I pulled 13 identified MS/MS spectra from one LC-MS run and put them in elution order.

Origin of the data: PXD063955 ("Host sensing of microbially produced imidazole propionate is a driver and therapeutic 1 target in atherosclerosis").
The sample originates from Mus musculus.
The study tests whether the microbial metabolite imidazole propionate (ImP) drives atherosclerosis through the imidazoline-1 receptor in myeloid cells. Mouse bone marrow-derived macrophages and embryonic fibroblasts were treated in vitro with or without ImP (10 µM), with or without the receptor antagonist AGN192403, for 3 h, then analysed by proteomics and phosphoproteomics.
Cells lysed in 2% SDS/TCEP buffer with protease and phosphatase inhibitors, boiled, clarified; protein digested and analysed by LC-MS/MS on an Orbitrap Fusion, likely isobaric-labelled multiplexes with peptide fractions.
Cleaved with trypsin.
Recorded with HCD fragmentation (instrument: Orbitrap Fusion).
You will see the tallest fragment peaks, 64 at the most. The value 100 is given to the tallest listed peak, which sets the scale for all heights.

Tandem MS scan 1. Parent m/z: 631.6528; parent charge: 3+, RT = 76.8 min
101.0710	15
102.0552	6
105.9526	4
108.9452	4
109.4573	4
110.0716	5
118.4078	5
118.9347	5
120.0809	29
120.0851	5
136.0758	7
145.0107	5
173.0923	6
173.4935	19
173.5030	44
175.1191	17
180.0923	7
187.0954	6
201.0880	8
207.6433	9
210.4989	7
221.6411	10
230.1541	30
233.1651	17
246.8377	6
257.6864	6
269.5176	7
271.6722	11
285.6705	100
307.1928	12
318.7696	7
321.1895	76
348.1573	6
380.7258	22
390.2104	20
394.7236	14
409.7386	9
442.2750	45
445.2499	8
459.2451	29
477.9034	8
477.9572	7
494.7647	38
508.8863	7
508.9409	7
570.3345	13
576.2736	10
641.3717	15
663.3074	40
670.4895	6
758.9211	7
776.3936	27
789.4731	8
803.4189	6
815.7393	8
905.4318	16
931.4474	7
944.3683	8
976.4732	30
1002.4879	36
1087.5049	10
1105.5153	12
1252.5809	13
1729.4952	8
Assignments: 101.0710 immonium Q | 102.0552 immonium E | 110.0716 immonium H | 120.0809 immonium F | 173.0923 int(EA-CO) | 175.1191 y1 | 187.0954 y3-NH3 2+ | 201.0880 int(EA) | 221.6411 b1 2+ | 285.6705 b2 2+ | 321.1895 b3 2+ | 348.1573 int(AFE) | 390.2104 y3 | 394.7236 b4 2+ | 442.2750 b1 | 459.2451 b5 2+ | 494.7647 b6 2+ | 570.3345 b2 | 576.2736 y5 | 641.3717 b3 | 663.3074 y6 | 776.3936 y7 | 905.4318 y8 | 976.4732 y9 | 1087.5049 y10-H2O | 1105.5153 y10 | 1252.5809 y11
Ranking: {"[TMTpro]-HQAFEAELSAN[Deamidated]QSR": "strong, 95%"}

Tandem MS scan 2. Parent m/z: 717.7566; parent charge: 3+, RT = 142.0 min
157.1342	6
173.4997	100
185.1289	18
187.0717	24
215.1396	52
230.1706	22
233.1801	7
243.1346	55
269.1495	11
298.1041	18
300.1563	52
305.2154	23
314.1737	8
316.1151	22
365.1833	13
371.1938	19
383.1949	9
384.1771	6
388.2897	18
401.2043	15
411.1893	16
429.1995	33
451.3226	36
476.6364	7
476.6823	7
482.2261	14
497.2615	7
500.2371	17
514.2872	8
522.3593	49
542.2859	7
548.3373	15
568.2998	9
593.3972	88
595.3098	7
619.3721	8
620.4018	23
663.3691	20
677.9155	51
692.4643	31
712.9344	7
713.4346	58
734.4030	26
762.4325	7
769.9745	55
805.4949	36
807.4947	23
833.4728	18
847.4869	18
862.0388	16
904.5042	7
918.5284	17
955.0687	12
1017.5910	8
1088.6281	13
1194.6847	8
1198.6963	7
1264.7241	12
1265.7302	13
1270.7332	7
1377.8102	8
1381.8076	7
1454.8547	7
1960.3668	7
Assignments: 157.1342 int(LA-CO) | 185.1289 int(LA) | 187.0717 int(EG) | 215.1396 a2 | 243.1346 b2 | 298.1041 int(EGE-H2O) | 300.1563 b3 | 305.2154 whole tag | 314.1737 int(ELA) | 316.1151 int(EGE) | 371.1938 int(GELA) | 401.2043 a4 | 411.1893 b4-H2O | 429.1995 b4 | 451.3226 y1 | 514.2872 a5 | 522.3593 y2 | 542.2859 b5 | 548.3373 int(DK[TMTpro]) | 593.3972 y3 | 595.3098 b6-H2O | 619.3721 int(ADK[TMTpro]) | 620.4018 y6 2+ | 663.3691 int(DK[TMTpro]D) | 677.9155 y7 2+ | 692.4643 y4 | 713.4346 y8 2+ | 734.4030 int(ADK[TMTpro]D) | 762.4325 int(DK[TMTpro]DV) | 769.9745 y9 2+ | 805.4949 y10 2+ | 807.4947 y5 | 862.0388 y11 2+ | 955.0687 y13 2+
Ranking: {"LEGELALADK[TMTpro]DVAAK[TMTpro]": "very strong, 99%"}

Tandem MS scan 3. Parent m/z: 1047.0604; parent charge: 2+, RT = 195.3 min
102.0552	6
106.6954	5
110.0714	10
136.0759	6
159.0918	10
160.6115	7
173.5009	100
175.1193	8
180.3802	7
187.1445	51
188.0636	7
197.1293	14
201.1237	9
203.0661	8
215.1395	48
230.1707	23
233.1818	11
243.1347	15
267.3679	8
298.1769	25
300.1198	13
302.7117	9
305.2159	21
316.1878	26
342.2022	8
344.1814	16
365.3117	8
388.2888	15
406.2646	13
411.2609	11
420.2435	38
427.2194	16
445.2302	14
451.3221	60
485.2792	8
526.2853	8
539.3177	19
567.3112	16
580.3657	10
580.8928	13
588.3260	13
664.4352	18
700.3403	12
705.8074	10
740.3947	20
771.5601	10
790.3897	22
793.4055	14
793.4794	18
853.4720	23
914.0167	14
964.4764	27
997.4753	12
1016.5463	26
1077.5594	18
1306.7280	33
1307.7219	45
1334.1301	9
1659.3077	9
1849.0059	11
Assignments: 102.0552 immonium E | 136.0759 immonium Y | 305.2159 whole tag | 420.2435 b1 | 451.3221 y1 | 539.3177 a2 | 567.3112 b2 | 580.3657 y2 | 740.3947 y3 | 793.4055 b4 | 964.4764 b6 | 1016.5463 y5 | 1077.5594 b7
Ranking: {"[TMTpro]-DFPEGNIYLC[Carbamidomethyl]EK[TMTpro]": "strong, 90%"}

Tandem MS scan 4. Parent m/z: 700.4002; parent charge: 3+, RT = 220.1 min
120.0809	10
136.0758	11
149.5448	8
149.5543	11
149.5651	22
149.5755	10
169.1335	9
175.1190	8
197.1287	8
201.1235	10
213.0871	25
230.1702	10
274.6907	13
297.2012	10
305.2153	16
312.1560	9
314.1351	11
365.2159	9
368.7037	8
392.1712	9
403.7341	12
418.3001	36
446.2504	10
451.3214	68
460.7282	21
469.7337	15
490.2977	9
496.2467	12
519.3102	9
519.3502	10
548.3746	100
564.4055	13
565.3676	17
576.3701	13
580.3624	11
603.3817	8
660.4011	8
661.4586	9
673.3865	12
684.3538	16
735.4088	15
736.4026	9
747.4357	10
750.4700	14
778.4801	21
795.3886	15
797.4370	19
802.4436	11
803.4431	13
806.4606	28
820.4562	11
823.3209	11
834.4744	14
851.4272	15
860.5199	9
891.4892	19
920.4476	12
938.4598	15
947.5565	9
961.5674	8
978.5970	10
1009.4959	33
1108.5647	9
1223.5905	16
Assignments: 274.6907 y2 2+ | 305.2153 whole tag | 418.3001 b1 | 451.3214 y1 | 519.3502 b2 | 548.3746 y2 | 576.3701 b3 | 661.4586 y3 | 673.3865 y10-NH3 2+ | 736.4026 b4 | 851.4272 b5 | 920.4476 b6-H2O | 938.4598 b6 | 1009.4959 b7 | 1108.5647 b8 | 1223.5905 b9
Ranking: {"[TMTpro]-ITGC[Carbamidomethyl]DSAVDLTLPK[TMTpro] at M+1": "very strong, 99%"}

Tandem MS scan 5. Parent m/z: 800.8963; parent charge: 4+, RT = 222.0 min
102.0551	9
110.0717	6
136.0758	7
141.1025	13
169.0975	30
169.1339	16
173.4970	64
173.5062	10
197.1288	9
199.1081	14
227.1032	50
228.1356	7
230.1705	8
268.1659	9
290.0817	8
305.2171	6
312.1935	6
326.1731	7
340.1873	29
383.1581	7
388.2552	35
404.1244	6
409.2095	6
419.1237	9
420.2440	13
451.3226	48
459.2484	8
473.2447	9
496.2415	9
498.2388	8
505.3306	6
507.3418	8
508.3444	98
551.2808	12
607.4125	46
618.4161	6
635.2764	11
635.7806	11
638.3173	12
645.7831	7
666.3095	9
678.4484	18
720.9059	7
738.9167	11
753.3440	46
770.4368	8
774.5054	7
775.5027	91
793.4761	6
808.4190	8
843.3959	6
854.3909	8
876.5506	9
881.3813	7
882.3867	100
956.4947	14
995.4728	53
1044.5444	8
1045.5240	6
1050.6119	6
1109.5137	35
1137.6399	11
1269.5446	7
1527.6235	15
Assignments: 102.0551 immonium E | 141.1025 int(PA-CO) | 169.0975 int(PA) | 169.1339 int(PV-CO) | 197.1288 int(PV) | 199.1081 int(TP) | 227.1032 int(EP) | 228.1356 int(LN) | 268.1659 int(PAV) | 290.0817 int(C[Carbamidomethyl]E) | 305.2171 whole tag | 326.1731 int(EPV) | 340.1873 int(PEL) | 388.2552 y5 2+ | 404.1244 int(NC[Carbamidomethyl]E) | 419.1237 int(C[Carbamidomethyl]EE) | 420.2440 b1 | 451.3226 y1 | 508.3444 y2 | 551.2808 b2 | 607.4125 y3 | 638.3173 b3 | 678.4484 y4 | 738.9167 y12 2+ | 753.3440 b4 | 775.5027 y5 | 854.3909 a5 | 876.5506 y6 | 882.3867 b5 | 995.4728 b6 | 1050.6119 y8 | 1109.5137 b7 | 1137.6399 y9 | 1269.5446 b8 | 1527.6235 b10
Ranking: {"[TMTpro]-DMSDELNC[Carbamidomethyl]EEPVPELSSSTPAVGK[TMTpro] at M+1": "very strong, 99%"}

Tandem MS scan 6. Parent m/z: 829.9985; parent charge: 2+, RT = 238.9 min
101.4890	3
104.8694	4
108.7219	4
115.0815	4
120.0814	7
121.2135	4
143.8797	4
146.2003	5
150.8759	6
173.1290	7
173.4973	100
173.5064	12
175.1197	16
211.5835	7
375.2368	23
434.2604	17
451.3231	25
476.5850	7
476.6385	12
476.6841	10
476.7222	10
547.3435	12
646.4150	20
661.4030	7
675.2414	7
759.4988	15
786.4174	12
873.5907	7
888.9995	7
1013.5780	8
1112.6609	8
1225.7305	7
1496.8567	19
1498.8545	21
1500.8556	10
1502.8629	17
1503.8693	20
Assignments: 175.1197 y1 | 375.2368 y3 | 434.2604 b1 | 547.3435 b2 | 646.4150 b3 | 759.4988 b4 | 786.4174 y8
Ranking: {"[TMTpro]-ELVLLPAGADSLR at M+1": "very strong, 99%"}

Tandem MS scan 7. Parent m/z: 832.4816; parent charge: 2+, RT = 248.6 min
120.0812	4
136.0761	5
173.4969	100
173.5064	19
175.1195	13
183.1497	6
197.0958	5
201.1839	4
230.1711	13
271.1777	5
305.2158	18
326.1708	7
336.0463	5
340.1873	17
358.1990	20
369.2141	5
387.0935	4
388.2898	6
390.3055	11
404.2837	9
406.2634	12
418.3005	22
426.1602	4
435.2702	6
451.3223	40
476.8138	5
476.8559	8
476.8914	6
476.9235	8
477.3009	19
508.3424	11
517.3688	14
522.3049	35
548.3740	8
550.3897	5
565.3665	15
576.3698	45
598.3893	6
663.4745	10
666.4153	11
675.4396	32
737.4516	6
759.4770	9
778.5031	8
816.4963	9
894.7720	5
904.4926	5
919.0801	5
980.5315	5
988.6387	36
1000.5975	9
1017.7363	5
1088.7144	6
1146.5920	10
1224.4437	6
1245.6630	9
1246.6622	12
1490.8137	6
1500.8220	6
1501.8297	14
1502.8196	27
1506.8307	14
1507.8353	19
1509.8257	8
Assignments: 120.0812 immonium F | 175.1195 y1 | 271.1777 y2-NH3 | 305.2158 whole tag | 390.3055 a1 | 418.3005 b1 | 435.2702 y3 | 517.3688 b2 | 522.3049 y4 | 759.4770 b5 | 816.4963 b6 | 904.4926 y8 | 1146.5920 y11 | 1245.6630 y12 | 1246.6622 y12 M+1
Ranking: {"[TMTpro]-LVGGQGPIDSFLR at M+1": "very strong, 99%"}

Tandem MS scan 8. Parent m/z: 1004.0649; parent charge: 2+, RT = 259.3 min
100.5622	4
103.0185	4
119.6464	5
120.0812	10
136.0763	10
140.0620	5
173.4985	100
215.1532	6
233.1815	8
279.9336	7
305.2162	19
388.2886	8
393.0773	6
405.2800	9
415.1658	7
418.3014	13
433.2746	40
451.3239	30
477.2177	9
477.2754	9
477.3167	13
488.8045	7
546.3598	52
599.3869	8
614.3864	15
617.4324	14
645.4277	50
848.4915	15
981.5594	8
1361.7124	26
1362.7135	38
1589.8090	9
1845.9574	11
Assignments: 120.0812 immonium F | 136.0763 immonium Y | 305.2162 whole tag | 405.2800 a1 | 415.1658 int(PGME) | 433.2746 b1 | 451.3239 y1 | 546.3598 b2 | 614.3864 y2 | 617.4324 a3 | 645.4277 b3 | 848.4915 y4 | 1361.7124 y9 | 1362.7135 y9 M+1
Ranking: {"[TMTpro]-QLVPGMEVSFYK[TMTpro] at M+1": "very strong, 99%"}

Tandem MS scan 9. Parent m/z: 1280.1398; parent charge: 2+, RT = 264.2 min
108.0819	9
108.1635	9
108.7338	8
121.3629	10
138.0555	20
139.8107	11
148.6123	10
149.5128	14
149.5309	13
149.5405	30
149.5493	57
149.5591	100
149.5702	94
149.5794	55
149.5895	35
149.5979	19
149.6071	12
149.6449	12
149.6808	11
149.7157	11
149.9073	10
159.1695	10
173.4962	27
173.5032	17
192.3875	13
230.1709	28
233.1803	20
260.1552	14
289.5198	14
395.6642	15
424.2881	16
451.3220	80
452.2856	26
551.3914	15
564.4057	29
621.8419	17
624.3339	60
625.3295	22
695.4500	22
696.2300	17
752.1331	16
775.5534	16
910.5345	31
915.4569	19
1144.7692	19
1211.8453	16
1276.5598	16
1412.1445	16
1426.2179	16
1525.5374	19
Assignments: 424.2881 a1 | 451.3220 y1 | 452.2856 b1 | 564.4057 y2 | 624.3339 b3 | 695.4500 y3 | 910.5345 y5 | 915.4569 b5 | 1276.5598 b8
Ranking: {"[TMTpro]-FGDYQC[Carbamidomethyl]NSAMGISQMLK[TMTpro] at M+1": "very strong, 99%"}

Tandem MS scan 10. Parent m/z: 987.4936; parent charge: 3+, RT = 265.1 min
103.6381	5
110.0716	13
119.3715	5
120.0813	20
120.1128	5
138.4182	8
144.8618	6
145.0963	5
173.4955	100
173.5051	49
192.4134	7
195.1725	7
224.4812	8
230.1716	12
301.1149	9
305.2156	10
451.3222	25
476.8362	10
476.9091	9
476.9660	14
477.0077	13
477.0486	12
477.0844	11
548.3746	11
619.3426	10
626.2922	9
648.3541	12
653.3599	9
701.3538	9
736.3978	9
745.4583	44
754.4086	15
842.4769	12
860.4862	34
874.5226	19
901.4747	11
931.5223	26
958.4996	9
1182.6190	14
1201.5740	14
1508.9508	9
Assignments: 110.0716 immonium H | 120.0813 immonium F | 301.1149 int(GQD) | 305.2156 whole tag | 653.3599 b4 | 736.3978 b5-H2O | 745.4583 y7 | 754.4086 b5 | 842.4769 y8-H2O | 860.4862 y8 | 901.4747 b6 | 931.5223 y9 | 958.4996 b7 | 1182.6190 y11 | 1201.5740 b9
Ranking: {"[TMTpro]-GAGYTFGQDISETFNHAN[Deamidated]GLTLVSR": "strong, 90%"}

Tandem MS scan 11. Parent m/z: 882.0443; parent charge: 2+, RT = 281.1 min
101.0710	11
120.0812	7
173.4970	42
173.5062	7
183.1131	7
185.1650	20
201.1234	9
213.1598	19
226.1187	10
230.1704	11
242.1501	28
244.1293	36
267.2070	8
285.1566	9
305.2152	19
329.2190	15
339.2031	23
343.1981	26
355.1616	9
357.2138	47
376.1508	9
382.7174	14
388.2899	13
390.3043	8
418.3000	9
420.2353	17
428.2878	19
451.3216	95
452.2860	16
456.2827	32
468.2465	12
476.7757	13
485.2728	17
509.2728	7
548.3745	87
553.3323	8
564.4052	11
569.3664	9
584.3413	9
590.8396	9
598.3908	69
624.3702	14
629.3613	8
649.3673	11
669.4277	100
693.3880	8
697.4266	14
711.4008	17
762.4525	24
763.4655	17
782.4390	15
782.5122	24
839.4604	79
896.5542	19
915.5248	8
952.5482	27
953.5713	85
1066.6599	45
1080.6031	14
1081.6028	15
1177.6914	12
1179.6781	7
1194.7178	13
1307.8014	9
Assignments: 101.0710 immonium Q | 120.0812 immonium F | 183.1131 int(IS-H2O) | 185.1650 a2 | 201.1234 int(IS) | 213.1598 b2 | 226.1187 int(SGV-H2O) | 242.1501 int(LQ) | 244.1293 int(SGV) | 285.1566 int(LGN) | 305.2152 whole tag | 329.2190 a4 | 339.2031 b4-H2O | 357.2138 b4 | 428.2878 a5 | 451.3216 y1 | 456.2827 b5 | 569.3664 b6 | 598.3908 y2 | 669.4277 y3 | 697.4266 b7 | 782.5122 y4 | 896.5542 y5 | 953.5713 y6 | 1066.6599 y7 | 1177.6914 y8-NH3 | 1194.7178 y8 | 1307.8014 y9
Ranking: {"VISGVLQLGNIAFK[TMTpro]": "very strong, 99%"}

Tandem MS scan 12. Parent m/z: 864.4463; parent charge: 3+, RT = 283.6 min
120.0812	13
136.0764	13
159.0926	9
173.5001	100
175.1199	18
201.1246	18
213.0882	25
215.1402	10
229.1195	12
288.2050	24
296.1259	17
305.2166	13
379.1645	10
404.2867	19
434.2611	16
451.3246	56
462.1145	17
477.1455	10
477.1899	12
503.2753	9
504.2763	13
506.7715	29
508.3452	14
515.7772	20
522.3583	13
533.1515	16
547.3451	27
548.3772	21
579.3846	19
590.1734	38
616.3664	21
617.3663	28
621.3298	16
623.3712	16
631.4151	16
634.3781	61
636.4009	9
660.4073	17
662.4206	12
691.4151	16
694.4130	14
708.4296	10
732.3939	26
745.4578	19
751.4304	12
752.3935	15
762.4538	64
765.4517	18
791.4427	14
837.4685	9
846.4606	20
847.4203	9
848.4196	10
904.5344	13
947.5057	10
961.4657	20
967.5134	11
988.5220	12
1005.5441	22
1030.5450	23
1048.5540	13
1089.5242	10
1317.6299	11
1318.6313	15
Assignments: 175.1199 y1 | 288.2050 y2 | 305.2166 whole tag | 434.2611 b1 | 504.2763 y4 | 547.3451 b2 | 616.3664 b3-H2O | 617.3663 y5 | 634.3781 b3 | 732.3939 y6 | 846.4606 b5 | 847.4203 y7 | 848.4196 y7 M+1 | 947.5057 b6 | 961.4657 y8 | 1030.5450 b7-H2O | 1048.5540 b7 | 1089.5242 y9 | 1317.6299 y11 | 1318.6313 y11 M+1
Ranking: {"[TMTpro]-EISPDTTLLDLQNN[Deamidated]DISELR": "very strong, 98%"}

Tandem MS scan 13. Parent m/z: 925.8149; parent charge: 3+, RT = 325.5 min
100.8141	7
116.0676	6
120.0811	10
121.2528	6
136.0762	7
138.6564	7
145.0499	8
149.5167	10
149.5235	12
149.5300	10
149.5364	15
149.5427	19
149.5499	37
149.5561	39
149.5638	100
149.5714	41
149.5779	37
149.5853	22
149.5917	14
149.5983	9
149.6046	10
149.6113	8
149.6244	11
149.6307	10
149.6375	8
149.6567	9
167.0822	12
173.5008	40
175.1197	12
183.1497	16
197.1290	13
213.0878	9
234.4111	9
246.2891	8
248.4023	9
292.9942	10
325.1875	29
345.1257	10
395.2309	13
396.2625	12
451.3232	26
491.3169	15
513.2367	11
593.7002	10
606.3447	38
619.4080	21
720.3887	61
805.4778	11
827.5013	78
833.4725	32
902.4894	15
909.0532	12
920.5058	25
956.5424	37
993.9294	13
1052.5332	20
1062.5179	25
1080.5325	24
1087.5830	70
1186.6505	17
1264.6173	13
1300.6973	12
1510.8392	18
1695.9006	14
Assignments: 175.1197 y1 | 325.1875 int(PLN) | 345.1257 int(SC[Carbamidomethyl]P) | 395.2309 int(PSPL) | 491.3169 b2 | 606.3447 b3 | 720.3887 b4 | 805.4778 a5 | 827.5013 y7 | 833.4725 b5 | 902.4894 b6-H2O | 920.5058 b6 | 956.5424 y8 | 1062.5179 b7-H2O | 1080.5325 b7 | 1087.5830 y9 | 1186.6505 y10 | 1264.6173 b9 | 1300.6973 y11 | 1510.8392 y13
Ranking: {"[TMTpro]-SVDNLSC[Carbamidomethyl]PSPLNVMEPVTELIR at M+1": "strong, 95%"}